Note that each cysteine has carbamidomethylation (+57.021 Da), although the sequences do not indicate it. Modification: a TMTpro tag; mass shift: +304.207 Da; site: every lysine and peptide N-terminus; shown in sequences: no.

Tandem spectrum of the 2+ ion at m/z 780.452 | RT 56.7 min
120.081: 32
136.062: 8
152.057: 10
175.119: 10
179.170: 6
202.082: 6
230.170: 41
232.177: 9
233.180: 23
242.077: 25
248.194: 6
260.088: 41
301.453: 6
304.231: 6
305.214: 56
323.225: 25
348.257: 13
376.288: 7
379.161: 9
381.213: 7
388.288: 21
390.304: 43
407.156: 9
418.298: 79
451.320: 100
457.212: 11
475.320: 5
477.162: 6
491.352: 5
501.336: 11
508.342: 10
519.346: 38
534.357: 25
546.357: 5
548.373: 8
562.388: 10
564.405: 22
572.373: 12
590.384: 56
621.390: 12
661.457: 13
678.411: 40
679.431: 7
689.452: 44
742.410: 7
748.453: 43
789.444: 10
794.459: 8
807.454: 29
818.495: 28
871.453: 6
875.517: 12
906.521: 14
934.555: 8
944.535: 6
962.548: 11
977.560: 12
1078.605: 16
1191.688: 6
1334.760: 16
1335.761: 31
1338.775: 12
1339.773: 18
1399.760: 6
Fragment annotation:
y1+ 451.32
y4+ 742.41
y5+ 871.45
b1+ 418.30
b2+ 519.35
b3+ 590.38
b4+ 689.45
b5+ 818.50
b6+ 875.52
b7+ 962.55
y2-CH4SO+ 534.36
y3-CH4SO+ 621.39
y4-CH4SO+ 678.41
y5-CH4SO+ 807.45
y6-CH4SO+ 906.52
y7-CH4SO+ 977.56
y8-CH4SO+ 1078.61
b2-H2O+ 501.34
b3-H2O+ 572.37
b7-H2O+ 944.54
a1+ 390.30
a2+ 491.35
a3+ 562.39
a4+ 661.46
a7+ 934.56
p-CH4SO++ 748.45
intact tag 305.21
First choice: LTAVEGSM[Oxidation]K
How sure: 99%
Alternative assignments: none
Modified residues: oxidation on M8; Chemical formula: C55[13C]14H120N12[15N]4O21S; Theoretical neutral mass: 1558.8886 Da; Bonds covered: 8 of 8; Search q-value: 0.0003; Source protein: Enhancer of mRNA-decapping protein 4 (Edc4, Q3UJB9); Taxon: Mus musculus; Measured neutral mass: 1558.889 Da

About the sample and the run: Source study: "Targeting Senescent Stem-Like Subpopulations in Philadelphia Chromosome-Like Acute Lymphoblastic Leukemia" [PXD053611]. Species: Mus musculus. Digestion of the proteins employed trypsin. Precursors were fragmented using HCD; instrument: Q Exactive HF.